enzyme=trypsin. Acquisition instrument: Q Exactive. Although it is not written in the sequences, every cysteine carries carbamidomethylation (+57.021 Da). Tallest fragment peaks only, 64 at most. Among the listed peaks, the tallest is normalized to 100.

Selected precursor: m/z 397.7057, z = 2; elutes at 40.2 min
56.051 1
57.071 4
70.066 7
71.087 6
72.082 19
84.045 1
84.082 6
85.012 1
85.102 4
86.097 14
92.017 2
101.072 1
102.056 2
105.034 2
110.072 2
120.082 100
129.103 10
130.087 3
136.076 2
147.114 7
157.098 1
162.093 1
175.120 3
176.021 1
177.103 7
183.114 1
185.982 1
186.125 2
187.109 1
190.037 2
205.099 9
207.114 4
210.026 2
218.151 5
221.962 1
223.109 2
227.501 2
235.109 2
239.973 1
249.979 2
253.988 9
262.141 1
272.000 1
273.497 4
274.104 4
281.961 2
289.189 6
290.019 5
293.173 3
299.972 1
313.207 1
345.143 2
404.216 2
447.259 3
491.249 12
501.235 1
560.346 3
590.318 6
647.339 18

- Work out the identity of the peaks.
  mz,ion
147.114,y1 +K
218.151,y2 +A
289.189,y3 +A
404.216,y4 +D
491.249,y5 +S
590.318,y6 +V
647.339,y7 +G
205.099,b2 +FG
129.103,y1-H2O
130.087,y1-NH3
177.103,a2
157.098,int. GV
187.109,int. VS
274.104,int. SDA
345.143,int. SDAA
72.082,Imm-V
84.082,Imm-K-NH3
120.082,Imm-F

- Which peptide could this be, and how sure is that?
  FGVSDAAK
Confidence: 0.99

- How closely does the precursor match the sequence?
  The calculated m/z comes out at 397.7058, for an error of -0.2 ppm.

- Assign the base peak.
  Identity of m/z 120.082: Imm-F - the immonium ion of phenylalanine.